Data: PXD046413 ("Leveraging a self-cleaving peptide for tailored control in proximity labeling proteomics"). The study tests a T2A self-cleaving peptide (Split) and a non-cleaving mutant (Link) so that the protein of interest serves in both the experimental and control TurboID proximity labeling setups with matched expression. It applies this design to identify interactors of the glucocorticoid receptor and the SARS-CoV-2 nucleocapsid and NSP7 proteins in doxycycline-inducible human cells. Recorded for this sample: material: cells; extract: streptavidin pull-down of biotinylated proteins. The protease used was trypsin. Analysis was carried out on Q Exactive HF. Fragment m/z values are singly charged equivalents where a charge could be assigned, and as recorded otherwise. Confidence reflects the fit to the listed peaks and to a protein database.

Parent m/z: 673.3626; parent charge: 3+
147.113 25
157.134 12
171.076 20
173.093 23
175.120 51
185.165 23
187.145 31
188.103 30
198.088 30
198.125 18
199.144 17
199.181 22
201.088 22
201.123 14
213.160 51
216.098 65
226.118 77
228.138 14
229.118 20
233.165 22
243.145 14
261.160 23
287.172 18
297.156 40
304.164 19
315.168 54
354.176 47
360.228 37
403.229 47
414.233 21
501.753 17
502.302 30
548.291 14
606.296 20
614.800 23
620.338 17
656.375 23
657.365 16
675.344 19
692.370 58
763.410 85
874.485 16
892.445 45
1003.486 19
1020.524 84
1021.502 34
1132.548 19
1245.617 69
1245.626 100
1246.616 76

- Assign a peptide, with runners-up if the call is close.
  NTVVLFVPQQEAW[+3.9949]VVER 0.90

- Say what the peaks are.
  - 173.093: internal EA-CO
- 175.120: y1
- 185.165: internal VL-CO
- 188.103: a2
- 198.088: b2-H2O
- 198.125: internal PQ-CO
- 199.144: internal VV
- 201.088: internal EA
- 201.123: internal TV
- 213.160: internal VL
- 216.098: b2
- 226.118: internal PQ
- 229.118: internal VE
- 233.165: internal LF-CO
- 261.160: internal LF
- 287.172: a3
- 297.156: b3-H2O
- 304.164: y2
- 315.168: b3
- 354.176: internal PQQ
- 360.228: internal VLF
- 403.229: y3
- 414.233: b4
- 501.753: y8-H2O++
- 502.302: y4
- 614.800: y10-NH3++
- 656.375: b6-H2O
- 657.365: b6-NH3
- 675.344: y5-NH3
- 692.370: y5
- 763.410: y6
- 892.445: y7
- 1003.486: y8-NH3
- 1020.524: y8
- 1245.626: y10